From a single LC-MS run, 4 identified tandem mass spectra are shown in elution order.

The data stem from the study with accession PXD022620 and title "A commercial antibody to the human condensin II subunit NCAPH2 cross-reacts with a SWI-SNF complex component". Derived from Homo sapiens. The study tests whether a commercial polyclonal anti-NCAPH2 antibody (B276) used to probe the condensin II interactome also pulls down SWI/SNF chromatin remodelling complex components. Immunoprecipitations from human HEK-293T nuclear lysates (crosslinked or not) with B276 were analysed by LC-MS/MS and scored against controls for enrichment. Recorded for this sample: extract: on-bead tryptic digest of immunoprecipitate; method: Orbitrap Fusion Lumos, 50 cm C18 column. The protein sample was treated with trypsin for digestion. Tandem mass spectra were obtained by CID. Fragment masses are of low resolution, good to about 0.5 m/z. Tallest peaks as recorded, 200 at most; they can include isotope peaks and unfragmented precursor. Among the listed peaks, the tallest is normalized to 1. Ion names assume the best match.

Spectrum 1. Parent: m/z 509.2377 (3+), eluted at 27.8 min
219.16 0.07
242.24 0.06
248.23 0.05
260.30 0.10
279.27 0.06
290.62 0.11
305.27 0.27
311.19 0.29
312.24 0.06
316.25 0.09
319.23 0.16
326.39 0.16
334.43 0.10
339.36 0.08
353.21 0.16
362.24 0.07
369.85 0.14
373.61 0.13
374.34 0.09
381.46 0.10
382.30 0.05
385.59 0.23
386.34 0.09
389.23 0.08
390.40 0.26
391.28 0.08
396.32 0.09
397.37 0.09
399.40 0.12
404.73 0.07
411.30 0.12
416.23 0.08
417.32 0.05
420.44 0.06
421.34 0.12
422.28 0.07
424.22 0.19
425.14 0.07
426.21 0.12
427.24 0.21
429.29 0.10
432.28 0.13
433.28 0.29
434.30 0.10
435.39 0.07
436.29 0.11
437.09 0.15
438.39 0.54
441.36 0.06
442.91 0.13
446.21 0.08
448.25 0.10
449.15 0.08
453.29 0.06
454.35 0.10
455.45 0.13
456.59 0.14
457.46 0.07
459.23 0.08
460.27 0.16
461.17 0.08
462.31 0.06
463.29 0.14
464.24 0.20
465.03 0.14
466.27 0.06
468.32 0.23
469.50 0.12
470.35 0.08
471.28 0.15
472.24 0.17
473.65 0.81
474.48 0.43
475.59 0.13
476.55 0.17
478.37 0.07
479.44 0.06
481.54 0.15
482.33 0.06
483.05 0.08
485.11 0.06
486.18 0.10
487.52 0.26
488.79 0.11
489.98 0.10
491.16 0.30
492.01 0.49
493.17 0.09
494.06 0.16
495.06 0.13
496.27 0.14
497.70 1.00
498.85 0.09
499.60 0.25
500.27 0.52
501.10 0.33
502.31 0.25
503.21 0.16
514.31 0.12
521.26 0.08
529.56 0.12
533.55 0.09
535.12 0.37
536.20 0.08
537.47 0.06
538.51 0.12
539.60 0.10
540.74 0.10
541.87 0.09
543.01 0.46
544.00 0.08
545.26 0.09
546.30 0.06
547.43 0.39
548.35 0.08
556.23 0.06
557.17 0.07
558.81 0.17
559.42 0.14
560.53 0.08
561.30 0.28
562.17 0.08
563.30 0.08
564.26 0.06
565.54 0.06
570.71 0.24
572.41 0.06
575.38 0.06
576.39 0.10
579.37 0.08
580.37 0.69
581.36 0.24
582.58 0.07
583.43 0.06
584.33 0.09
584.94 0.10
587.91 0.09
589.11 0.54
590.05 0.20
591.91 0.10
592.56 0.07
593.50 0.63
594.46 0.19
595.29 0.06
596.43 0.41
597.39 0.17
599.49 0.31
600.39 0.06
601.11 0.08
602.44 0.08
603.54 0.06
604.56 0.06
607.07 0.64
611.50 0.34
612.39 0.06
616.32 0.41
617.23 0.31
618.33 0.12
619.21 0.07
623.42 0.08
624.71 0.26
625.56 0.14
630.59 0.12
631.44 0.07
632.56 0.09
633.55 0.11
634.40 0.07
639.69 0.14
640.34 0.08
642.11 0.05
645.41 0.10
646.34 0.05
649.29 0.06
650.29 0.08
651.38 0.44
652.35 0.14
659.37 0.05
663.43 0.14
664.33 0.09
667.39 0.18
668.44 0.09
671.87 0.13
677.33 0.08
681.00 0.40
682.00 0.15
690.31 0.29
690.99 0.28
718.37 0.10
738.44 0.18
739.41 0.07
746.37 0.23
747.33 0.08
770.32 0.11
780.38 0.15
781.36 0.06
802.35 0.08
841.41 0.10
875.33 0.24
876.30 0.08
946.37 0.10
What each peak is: 248.23 y2 +TK | 305.27 y3 +G | 433.28 y4 +Q | 580.37 y5 +F | 651.38 y6 +A | 326.39 y6 2+ | 780.38 y7 +E | 455.45 y8 2+ +E | 514.31 b4 | 746.37 b6 +CE | 875.33 b7 +E | 438.39 b7 2+ | 946.37 b8 +A | 473.65 b8 2+ | 547.43 b9 2+ +F | 611.50 b10 2+ +Q | 242.24 a2 | 434.30 y4 13C | 581.36 y5 13C | 652.35 y6 13C | 747.33 b6 13C | 781.36 y7 13C | 876.30 b7 13C
Candidate: RLDECEEAFQGTK - 0.90
Protein match: Proteasome activator complex subunit 3 (PSME3, P61289) | Protein positions: 88-100 | Precursor neutral mass: 1524.691 Da

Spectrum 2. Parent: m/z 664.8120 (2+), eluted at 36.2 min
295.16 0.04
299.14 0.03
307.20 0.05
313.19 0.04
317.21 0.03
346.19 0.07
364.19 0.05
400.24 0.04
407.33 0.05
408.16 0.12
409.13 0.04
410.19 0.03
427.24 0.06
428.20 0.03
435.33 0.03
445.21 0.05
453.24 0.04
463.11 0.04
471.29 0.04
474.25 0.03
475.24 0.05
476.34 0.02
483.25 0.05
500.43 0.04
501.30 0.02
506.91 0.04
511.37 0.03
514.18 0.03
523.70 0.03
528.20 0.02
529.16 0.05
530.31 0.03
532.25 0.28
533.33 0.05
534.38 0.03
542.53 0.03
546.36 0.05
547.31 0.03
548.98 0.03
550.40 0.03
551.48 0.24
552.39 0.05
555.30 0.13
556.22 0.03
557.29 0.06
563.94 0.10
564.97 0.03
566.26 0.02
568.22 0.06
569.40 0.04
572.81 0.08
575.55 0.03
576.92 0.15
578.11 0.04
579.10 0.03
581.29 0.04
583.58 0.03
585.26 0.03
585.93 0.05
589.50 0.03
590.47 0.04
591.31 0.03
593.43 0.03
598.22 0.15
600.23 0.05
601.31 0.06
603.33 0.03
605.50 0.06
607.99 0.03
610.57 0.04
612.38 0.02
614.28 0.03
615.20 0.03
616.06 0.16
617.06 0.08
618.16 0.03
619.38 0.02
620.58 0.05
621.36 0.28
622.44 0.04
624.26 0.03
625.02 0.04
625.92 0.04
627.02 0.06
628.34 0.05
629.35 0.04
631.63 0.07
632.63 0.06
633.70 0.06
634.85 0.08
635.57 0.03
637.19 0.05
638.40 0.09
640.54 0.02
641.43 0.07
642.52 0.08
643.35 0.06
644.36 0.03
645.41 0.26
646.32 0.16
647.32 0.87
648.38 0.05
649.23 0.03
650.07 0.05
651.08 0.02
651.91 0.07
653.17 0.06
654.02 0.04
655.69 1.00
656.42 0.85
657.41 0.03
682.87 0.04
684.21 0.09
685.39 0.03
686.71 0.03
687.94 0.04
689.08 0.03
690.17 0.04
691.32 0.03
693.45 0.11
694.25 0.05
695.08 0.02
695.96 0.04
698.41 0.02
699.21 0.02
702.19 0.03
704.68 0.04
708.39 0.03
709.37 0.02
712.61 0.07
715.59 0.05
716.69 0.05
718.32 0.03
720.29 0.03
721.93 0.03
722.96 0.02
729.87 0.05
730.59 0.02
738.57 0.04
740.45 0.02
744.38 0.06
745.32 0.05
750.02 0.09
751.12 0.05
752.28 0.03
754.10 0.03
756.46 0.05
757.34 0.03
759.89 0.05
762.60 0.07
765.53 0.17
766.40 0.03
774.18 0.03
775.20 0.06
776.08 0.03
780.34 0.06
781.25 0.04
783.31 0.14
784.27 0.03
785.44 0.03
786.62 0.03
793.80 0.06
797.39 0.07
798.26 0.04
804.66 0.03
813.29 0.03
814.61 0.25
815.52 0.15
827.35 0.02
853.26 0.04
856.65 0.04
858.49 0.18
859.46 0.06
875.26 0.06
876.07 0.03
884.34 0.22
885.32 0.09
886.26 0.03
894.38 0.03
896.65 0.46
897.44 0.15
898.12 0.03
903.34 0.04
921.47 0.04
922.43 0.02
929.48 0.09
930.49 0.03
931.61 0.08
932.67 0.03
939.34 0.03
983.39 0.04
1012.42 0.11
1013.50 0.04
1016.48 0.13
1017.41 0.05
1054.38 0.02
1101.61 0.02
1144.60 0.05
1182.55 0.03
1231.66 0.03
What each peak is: 408.16 y4 | 555.30 y5 +F | 783.31 y7 +DL | 884.34 y8 +T | 1012.42 y9 +Q | 445.21 b5 | 921.47 b9 | 1182.55 b12 +TCG | 576.92 y11-H2O 2+ | 528.20 b6-H2O | 529.16 b6-NH3 | 903.34 b9-H2O | 655.69 precursor-H2O 2+ | 409.13 y4 13C | 556.22 y5 13C | 784.27 y7 13C | 885.32 y8 13C | 922.43 b9 13C | 1013.50 y9 13C
Candidate: TGGTQTDLFTCGK - 0.90
Precursor neutral mass: 1327.609 Da

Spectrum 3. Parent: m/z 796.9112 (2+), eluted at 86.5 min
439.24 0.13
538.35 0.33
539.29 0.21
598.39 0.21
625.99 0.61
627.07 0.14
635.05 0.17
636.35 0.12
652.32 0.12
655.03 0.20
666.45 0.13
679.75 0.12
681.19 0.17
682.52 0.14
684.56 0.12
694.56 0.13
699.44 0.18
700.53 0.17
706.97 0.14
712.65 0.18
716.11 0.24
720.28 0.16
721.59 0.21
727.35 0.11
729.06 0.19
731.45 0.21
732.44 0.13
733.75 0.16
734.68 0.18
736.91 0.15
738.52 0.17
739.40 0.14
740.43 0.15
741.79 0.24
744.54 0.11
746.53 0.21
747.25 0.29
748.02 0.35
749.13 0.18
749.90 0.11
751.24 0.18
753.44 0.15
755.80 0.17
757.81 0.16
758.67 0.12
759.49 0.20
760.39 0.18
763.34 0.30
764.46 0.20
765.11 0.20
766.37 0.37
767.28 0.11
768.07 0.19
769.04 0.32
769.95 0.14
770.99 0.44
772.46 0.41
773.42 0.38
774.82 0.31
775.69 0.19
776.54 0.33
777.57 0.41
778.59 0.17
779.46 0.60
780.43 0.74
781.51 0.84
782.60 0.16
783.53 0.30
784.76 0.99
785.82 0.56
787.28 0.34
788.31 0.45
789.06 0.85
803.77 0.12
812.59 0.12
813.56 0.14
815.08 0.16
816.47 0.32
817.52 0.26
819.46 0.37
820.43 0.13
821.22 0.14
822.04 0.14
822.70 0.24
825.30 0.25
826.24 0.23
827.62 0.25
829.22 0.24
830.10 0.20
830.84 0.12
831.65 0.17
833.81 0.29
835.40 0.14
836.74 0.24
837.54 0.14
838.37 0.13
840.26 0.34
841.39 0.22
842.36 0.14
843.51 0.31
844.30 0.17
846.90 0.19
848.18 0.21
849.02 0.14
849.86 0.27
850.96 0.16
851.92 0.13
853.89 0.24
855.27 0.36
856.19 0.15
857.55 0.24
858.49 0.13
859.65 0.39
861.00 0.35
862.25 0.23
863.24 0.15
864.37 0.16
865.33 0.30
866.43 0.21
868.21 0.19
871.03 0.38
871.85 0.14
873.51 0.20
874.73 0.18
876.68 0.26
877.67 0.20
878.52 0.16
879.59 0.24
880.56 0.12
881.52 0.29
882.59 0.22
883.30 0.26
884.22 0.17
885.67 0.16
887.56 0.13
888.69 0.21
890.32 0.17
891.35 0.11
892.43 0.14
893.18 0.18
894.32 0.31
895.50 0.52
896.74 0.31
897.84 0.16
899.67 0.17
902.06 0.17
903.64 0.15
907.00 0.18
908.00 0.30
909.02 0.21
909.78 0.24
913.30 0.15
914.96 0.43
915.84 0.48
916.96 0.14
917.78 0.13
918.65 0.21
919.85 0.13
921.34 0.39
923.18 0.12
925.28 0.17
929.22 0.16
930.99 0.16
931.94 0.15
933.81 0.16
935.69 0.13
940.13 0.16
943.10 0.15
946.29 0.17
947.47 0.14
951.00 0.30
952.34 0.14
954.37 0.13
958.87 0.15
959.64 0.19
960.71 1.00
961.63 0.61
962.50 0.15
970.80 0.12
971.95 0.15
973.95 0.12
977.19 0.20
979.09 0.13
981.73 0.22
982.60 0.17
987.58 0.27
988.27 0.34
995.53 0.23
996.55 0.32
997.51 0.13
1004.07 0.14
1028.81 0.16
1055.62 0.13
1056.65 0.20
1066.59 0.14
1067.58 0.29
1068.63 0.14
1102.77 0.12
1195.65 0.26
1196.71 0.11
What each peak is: 538.35 y4 | 894.32 y8 | 995.53 y9 +T | 1066.59 y10 +A | 598.39 b6 | 699.44 b7 +T | 1055.62 b11 | 788.31 precursor-H2O 2+
Candidate: ADVIQATGDAICIFR - 0.90
Protein match: FACT complex subunit SSRP1 (SSRP1, Q08945) | Protein positions: 189-203 | Precursor neutral mass: 1591.808 Da

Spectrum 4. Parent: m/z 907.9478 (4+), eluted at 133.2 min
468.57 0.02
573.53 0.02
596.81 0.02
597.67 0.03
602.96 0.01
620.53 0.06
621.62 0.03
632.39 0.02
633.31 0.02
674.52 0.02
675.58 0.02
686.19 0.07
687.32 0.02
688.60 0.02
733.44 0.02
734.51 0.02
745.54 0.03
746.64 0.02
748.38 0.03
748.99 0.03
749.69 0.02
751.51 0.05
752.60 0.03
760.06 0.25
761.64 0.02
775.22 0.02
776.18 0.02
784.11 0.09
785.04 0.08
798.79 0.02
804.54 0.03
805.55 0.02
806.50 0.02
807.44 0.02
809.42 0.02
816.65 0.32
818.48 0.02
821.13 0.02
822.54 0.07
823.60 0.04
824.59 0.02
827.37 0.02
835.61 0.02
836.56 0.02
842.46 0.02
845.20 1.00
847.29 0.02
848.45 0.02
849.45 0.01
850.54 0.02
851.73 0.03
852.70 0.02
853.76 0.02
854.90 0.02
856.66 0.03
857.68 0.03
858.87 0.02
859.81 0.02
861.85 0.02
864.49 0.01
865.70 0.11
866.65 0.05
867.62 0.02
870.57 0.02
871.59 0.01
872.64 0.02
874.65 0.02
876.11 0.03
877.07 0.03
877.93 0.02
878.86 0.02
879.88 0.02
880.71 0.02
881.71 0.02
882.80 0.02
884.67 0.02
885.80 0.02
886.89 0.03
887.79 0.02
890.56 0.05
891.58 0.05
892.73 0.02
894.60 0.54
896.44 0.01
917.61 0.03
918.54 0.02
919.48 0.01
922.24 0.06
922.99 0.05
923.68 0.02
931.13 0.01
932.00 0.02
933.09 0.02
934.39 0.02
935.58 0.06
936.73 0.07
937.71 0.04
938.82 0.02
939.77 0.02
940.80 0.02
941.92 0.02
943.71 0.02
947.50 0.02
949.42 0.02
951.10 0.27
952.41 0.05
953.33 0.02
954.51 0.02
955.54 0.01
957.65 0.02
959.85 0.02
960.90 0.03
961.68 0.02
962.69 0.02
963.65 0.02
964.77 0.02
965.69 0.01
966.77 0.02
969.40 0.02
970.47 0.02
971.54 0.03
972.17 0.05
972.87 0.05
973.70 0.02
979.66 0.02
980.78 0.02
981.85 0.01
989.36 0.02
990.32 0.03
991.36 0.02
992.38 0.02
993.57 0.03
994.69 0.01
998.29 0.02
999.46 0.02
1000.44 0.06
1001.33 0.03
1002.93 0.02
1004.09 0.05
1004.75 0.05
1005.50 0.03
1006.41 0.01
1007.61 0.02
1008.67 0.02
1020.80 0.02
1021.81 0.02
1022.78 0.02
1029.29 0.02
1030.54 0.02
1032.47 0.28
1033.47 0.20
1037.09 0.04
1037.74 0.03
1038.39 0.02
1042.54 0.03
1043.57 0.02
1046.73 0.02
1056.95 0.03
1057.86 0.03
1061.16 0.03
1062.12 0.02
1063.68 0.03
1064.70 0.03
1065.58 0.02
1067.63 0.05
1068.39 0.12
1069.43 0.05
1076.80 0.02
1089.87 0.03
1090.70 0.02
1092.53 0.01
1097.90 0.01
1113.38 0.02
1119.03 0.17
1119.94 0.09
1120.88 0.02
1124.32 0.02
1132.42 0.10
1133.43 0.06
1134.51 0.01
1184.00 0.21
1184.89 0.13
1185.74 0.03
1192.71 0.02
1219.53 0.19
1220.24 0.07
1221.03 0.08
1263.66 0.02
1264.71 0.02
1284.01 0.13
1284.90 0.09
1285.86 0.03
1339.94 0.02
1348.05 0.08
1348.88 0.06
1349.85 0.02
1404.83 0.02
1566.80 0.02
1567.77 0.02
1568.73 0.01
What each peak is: 1032.47 y18 2+ | 1132.42 y20 2+ +EA | 1184.00 y21 2+ +C | 1219.53 y22 2+ +A | 1284.01 y23 2+ +E | 1348.05 y24 2+ +Q | 1119.03 y31 3+ | 935.58 b9 | 1192.71 b11 +QE | 865.70 b16 2+ | 784.11 b15 2+ or y21-NH3 3+
Candidate: FQSSAVMALQEACEAYLVGLFEDTNLCAIHAKR - 0.90
Protein match: Histone H3.1 (H3C1, P68431) | Protein positions: 85-117 | Precursor neutral mass: 3627.762 Da